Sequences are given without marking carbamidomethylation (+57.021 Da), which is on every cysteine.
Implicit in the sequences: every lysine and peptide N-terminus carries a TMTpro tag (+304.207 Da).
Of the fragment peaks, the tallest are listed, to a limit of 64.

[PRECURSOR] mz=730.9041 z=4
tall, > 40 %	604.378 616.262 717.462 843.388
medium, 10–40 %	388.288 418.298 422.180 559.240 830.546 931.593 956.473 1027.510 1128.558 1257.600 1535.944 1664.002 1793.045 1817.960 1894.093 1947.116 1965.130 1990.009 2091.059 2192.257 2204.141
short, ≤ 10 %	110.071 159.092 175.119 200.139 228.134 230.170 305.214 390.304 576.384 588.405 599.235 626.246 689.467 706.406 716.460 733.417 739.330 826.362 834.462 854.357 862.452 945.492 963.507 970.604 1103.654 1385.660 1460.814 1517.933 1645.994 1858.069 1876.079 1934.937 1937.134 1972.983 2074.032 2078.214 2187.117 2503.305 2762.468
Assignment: IWILTGDKQETAINIGHSCR (confidence 99%)
Modified residues: only the fixed ones; Precursor mass error: -0.4 ppm; Intensity explained: 91%; Backbone bonds with an ion: 17 of 19; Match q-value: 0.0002; Source protein: Phospholipid-transporting ATPase (Atp8a1, A6JDA0); Precursor neutral mass: 2919.587 Da
Matched peaks:
110.07: immonium H
159.09: immonium W
175.12: y1
200.14: internal IN-CO
228.13: internal IN
305.21: intact tag
390.30: a1
418.30: b1
422.18: y3
559.24: y4
576.38: a2
599.24: y5-NH3
604.38: b2
616.26: y5
689.47: a3
706.41: internal TGDK
717.46: b3
733.42: internal GDKQ
826.36: y7-NH3
830.55: b4
843.39: y7
931.59: b5
956.47: y8
970.60: b6-H2O
1027.51: y9
1128.56: y10
1257.60: y11
1385.66: y12
1517.93: b8-H2O
1535.94: b8
1645.99: b9-H2O
1664.00: b9
1793.05: b10
1817.96: y13
1876.08: b11-H2O
1894.09: b11
1937.13: a12
1947.12: b12-H2O
1965.13: b12
1972.98: y15-NH3
1990.01: y15
2074.03: y16-NH3
2078.21: b13
2091.06: y16
2187.12: y17-NH3
2192.26: b14
2204.14: y17
2503.31: y19

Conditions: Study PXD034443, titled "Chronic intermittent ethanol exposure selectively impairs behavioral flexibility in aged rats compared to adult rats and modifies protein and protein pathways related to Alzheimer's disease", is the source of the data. Organism of origin: Rattus norvegicus. Experimental condition: material: hippocampus; time: young adult (8 weeks old at start); tmt mix: ethanol gavage and water gavage rats; fraction: 21. The digesting enzyme was trypsin. The instrument in this experiment was Q Exactive HF.